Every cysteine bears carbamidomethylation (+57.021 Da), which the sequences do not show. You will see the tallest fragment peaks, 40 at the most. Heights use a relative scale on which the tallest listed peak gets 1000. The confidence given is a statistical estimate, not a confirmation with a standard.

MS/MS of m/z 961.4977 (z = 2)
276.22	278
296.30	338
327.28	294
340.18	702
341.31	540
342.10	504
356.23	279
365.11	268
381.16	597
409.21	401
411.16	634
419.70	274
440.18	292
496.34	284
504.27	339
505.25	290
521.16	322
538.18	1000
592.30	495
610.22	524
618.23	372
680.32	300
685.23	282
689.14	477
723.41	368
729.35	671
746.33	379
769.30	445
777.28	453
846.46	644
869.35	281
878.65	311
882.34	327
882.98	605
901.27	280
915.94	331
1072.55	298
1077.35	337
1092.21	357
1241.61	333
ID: [Gln->pyro-Glu]-QSPLEALQNLVQNLDEK, probability 0.99
PTMs: cyclisation to pyroglutamate on the N-terminus
Formula: C83H136N22O30
Calculated mass: 1920.9793 Da
Backbone bonds with an ion: 7 of 16
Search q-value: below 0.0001
From protein: FIST C-domain domain-containing protein (Tery_3390, Q10Z33)
Residues: 244-260
Precursor neutral mass: 1920.981 Da
Explained peaks:
| m/z | ion |
|---|---|
| 276.22 | y2 |
| 381.16 | a4 |
| 409.21 | b4 |
| 504.27 | y4 |
| 521.16 | b5-NH3 |
| 538.18 | b5 |
| 618.23 | y5 |
| 746.33 | y6 |
| 1072.55 | y9 |

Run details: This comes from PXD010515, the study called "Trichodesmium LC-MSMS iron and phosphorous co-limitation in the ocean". Sample source (organism): Trichodesmium erythraeum IMS101. Sample conditions: strain: IMS101. The proteins had been digested by trypsin. MS used: Orbitrap Fusion. Expect fragment mass errors of up to 0.5 m/z.